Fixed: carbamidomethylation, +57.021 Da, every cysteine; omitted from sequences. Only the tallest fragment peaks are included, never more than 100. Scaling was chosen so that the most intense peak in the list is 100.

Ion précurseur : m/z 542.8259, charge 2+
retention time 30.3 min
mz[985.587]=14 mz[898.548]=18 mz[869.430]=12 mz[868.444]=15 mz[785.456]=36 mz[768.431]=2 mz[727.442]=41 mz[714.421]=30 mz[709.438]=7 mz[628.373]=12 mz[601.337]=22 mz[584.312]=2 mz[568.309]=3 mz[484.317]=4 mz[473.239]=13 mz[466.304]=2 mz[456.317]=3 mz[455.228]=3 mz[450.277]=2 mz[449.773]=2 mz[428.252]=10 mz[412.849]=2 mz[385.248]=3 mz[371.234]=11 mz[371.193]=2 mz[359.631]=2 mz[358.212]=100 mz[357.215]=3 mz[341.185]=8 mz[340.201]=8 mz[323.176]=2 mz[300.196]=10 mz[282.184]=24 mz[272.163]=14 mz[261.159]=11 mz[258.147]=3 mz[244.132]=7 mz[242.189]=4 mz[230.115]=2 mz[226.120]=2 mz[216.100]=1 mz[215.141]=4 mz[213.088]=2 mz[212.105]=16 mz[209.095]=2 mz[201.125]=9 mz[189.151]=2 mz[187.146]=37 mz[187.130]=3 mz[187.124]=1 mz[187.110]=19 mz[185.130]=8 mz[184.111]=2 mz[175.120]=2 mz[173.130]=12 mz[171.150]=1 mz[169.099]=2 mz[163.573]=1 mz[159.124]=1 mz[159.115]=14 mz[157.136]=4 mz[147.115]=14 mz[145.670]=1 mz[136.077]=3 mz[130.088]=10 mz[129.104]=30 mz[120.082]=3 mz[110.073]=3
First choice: VSLALKN[Deamidated]PNK (secure, 99%)
Modified residues: deamidation on N7; Molecular formula: C48H85N13O15; Error: +7.8 ppm; Share of listed intensity explained: 82%; Bond coverage: 9 of 9; Species: Homo sapiens; Precursor neutral mass: 1083.637 Da; Residues whose order the peaks leave open: none
Peaks accounted for:
* 147.115 = y(1)
* 261.159 = y(2)
* 358.212 = y(3)
* 473.239 = y(4)
* 601.337 = y(5)
* 714.421 = y(6)
* 785.456 = y(7)
* 898.548 = y(8)
* 449.773 = y(8)^2
* 985.587 = y(9)
* 187.110 = b(2)
* 300.196 = b(3)
* 371.234 = b(4)
* 484.317 = b(5)
* 727.442 = b(7)
* 129.104 = y(1)-18
* 130.088 = y(1)-17
* 244.132 = y(2)-17
* 340.201 = y(3)-18
* 341.185 = y(3)-17
* 455.228 = y(4)-18
* 584.312 = y(5)-17
* 768.431 = y(7)-17
* 169.099 = b(2)-18
* 282.184 = b(3)-18
* 466.304 = b(5)-18
* 709.438 = b(7)-18
* 159.115 = a(2)
* 157.136 = internal LA-28
* 173.130 = internal SL-28
* 184.111 = internal PN-28
* 185.130 = internal LA
* 201.125 = internal SL
* 212.105 = internal PN
* 213.088 = internal N[Deamidated]P
* 242.189 = internal LK
* 272.163 = internal SLA
* 357.215 = internal LKN[Deamidated]
* 385.248 = internal SLAL
* 428.252 = internal ALKN[Deamidated]
* 450.277 = y(8)^2 13C

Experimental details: The material is from Homo sapiens. Digest: trypsin. Spectra were acquired by HCD fragmentation.